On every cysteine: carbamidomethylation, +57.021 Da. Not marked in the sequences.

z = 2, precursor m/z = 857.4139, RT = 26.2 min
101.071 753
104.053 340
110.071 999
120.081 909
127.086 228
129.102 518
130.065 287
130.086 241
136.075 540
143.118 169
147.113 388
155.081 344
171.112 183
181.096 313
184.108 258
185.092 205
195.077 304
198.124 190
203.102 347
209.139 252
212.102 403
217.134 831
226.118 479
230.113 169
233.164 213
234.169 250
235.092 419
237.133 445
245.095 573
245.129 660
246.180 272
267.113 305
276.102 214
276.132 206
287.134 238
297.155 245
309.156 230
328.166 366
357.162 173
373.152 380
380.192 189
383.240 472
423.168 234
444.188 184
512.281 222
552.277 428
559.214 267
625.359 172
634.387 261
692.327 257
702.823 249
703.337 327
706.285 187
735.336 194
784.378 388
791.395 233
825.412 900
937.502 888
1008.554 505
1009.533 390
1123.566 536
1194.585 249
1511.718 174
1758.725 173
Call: FPM(+15.99)QADAPSQLEHVK - 99%
Molecular formula: C75H116N20O24S | Bond coverage: 9 of 14 | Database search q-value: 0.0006 | Residues the ladder does not order: F1-P2, M3-A5, P8-Q10
Labelled peaks:
147.113,y1
246.180,y2
383.240,y3
512.281,y4
625.359,y5
937.502,y8
1008.554,y9
1123.566,y10
245.129,b2
706.285,b6
784.378,b14^2
129.102,y1-18
130.086,y1-17
328.166,b3-64
217.134,a2
825.412,precursor-64^2
373.152,int(PM(+15.99)Q)
380.192,int(LEH)
444.188,int(PM(+15.99)QA)
559.214,int(PM(+15.99)QAD)
101.071,imm Q
104.053,imm M
110.071,imm H
120.081,imm F

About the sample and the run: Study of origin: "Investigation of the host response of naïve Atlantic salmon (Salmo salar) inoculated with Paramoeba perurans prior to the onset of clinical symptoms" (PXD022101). Sample from Salmo salar. The sample: material: blood serum. Proteins were cut into peptides with trypsin. The measurements used Q Exactive as the mass spectrometer and HCD for fragmentation.